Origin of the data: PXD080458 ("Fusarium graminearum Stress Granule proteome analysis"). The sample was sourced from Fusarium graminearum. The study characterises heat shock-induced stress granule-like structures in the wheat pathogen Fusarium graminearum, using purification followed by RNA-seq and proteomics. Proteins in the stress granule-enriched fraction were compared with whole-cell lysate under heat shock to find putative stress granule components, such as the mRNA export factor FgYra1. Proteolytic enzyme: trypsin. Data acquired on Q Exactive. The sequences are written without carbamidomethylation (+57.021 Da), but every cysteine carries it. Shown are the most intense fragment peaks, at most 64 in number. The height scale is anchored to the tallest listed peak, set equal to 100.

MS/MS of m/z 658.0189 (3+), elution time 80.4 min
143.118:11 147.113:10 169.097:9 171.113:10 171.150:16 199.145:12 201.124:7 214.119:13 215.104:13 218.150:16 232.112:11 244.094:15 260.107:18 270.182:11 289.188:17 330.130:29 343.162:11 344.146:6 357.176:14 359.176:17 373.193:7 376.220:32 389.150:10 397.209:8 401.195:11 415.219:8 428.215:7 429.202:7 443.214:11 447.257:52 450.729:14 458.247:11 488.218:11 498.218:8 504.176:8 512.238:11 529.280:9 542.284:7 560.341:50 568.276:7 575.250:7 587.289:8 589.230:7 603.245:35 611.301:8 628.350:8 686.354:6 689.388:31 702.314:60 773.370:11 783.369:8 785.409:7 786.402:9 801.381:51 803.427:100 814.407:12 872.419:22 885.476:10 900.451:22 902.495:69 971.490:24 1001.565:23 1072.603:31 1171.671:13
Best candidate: VDDICVVVAVVNEIASAAK (confident)
Mods: only the fixed ones
Chemical formula: C85H146N22O29S
Theoretical neutral mass: 1971.0347 Da
Precursor error: +0.1 ppm
Bond coverage: 17 of 18
Measured neutral mass: 1971.035 Da
Assignments:
| m/z | ion |
|---|---|
| 143.118 | internal-VA-CO |
| 147.113 | y1+ |
| 171.113 | internal-VA |
| 171.150 | internal-VV-CO |
| 199.145 | internal-VV |
| 201.124 | y2-NH3+ |
| 214.119 | internal-VN |
| 215.104 | b2+ |
| 218.150 | y2+ |
| 232.112 | internal-CV-CO |
| 244.094 | internal-NE |
| 260.107 | internal-CV |
| 270.182 | internal-VVA |
| 289.188 | y3+ |
| 330.130 | b3+ |
| 343.162 | internal-VNE |
| 344.146 | internal-DDI |
| 357.176 | internal-NEI |
| 359.176 | internal-CVV |
| 373.193 | internal-ICV |
| 376.220 | y4+ |
| 389.150 | internal-DIC |
| 415.219 | a4+ |
| 428.215 | internal-NEIA |
| 443.214 | b4+ |
| 447.257 | y5+ |
| 458.247 | internal-CVVV |
| 488.218 | internal-DICV |
| 504.176 | internal-DDIC |
| 560.341 | y6+ |
| 575.250 | a5+ |
| 603.245 | b5+ |
| 689.388 | y7+ |
| 702.314 | b6+ |
| 783.369 | b7-H2O+ |
| 786.402 | y8-NH3+ |
| 801.381 | b7+ |
| 803.427 | y8+ |
| 885.476 | y9-NH3+ |
| 900.451 | b8+ |
| 902.495 | y9+ |
| 971.490 | b9+ |
| 1001.565 | y10+ |
| 1072.603 | y11+ |
| 1171.671 | y12+ |